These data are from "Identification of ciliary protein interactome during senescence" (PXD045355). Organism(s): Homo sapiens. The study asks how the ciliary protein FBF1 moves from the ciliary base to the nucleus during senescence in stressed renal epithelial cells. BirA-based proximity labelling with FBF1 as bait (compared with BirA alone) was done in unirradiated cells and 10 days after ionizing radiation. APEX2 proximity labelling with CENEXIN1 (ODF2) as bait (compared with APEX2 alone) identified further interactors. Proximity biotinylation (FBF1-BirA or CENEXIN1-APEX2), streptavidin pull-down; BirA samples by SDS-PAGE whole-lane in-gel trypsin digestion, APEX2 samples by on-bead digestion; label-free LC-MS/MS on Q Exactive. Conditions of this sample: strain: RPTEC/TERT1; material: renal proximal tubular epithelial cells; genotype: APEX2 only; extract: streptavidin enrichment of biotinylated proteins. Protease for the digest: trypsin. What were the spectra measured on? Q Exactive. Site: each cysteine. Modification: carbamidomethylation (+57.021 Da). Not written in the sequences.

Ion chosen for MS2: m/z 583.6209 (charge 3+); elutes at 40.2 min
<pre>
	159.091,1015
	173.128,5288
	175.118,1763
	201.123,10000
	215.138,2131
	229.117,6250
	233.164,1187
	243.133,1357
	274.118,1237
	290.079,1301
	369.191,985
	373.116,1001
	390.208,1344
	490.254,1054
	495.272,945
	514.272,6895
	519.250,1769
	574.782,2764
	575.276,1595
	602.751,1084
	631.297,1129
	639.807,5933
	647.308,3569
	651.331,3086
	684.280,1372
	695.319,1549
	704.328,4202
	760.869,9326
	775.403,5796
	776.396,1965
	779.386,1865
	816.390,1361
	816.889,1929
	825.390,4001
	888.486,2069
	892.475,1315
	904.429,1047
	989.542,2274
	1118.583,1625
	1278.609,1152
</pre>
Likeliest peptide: VELECETIKQENTR
Confidence: 99%
Modified residues: only the fixed ones | Elemental formula: C71H121N21O28S | Calculated monoisotopic mass: 1747.8411 Da | Explained intensity: 68% | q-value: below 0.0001 | Protein: Kinetochore protein NDC80 homolog (NDC80, O14777) | Precursor neutral mass: 1747.841 Da
Fragment matches:
* 175.118 = y1
* 201.123 = a2
* 215.138 = internal TI
* 229.117 = b2
* 243.133 = internal EL
* 290.079 = internal EC
* 390.208 = y3
* 495.272 = y8 2+
* 519.250 = y4
* 631.297 = y10-NH3 2+
* 639.807 = y10 2+
* 647.308 = y5
* 695.319 = y11-H2O 2+
* 704.328 = y11 2+
* 760.869 = y12 2+
* 775.403 = y6
* 816.390 = y13-H2O 2+
* 816.889 = y13-H2O 2+ isotope
* 825.390 = y13 2+
* 888.486 = y7
* 989.542 = y8
* 1118.583 = y9
* 1278.609 = y10